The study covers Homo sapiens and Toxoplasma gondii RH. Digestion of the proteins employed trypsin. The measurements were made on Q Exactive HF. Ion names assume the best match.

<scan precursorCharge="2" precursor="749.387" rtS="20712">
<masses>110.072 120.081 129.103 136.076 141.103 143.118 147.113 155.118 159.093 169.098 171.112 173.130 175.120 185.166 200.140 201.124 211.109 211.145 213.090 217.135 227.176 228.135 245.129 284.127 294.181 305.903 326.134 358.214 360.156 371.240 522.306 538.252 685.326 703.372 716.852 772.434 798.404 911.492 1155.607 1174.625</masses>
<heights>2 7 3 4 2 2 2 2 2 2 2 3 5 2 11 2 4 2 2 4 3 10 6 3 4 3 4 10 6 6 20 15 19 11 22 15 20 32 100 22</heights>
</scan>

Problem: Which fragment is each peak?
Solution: 147.113 = y1; 294.181 = y2; 538.252 = y4; 685.326 = y5; 798.404 = y6; 911.492 = y7; 1155.607 = y9; 228.135 = b2; 129.103 = y1-H2O; 211.109 = b2-NH3; 326.134 = b3-NH3; 200.140 = a2; 213.090 = DP internal; 217.135 = PF-CO internal; 227.176 = LL internal; 245.129 = PF internal; 358.214 = PFL internal; 360.156 = DPF internal; 120.081 = Imm-F

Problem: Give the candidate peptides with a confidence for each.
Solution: NLDPFLLFDEFK
Assignment confidence: 0.99

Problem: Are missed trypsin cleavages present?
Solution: Missed cleavages: none.

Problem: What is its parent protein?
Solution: Pirin (PIR, O00625, Homo sapiens), residues 35 to 46.

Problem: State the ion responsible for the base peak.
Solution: It is y9 at m/z 1155.607: the last 9 residues (PFLLFDEFK), charge 1+.

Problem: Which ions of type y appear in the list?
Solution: y1, y2, y4, y5, y6, y7 and y9.